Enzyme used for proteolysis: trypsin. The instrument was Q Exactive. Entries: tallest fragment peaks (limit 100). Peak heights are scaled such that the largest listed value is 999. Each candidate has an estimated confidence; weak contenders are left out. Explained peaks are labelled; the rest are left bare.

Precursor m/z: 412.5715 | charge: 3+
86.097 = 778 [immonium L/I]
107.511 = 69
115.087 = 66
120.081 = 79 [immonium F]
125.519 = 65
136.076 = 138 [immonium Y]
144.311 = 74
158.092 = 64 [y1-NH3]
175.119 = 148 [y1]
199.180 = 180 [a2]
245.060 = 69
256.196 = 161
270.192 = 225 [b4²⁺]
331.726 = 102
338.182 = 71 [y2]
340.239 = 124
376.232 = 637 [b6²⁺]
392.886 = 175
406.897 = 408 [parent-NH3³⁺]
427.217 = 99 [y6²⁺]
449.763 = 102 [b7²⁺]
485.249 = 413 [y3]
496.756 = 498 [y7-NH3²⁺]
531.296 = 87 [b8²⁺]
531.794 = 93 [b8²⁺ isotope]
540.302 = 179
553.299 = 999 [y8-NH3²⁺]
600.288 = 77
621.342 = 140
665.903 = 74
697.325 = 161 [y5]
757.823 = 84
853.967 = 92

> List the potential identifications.
LLRRPDFYR
Conf.: secure

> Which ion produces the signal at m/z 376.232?
The signal at m/z 376.232 is annotated b6²⁺: the first 6 residues (LLRRPD), charge 2+.

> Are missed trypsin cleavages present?
n = 1; after R3.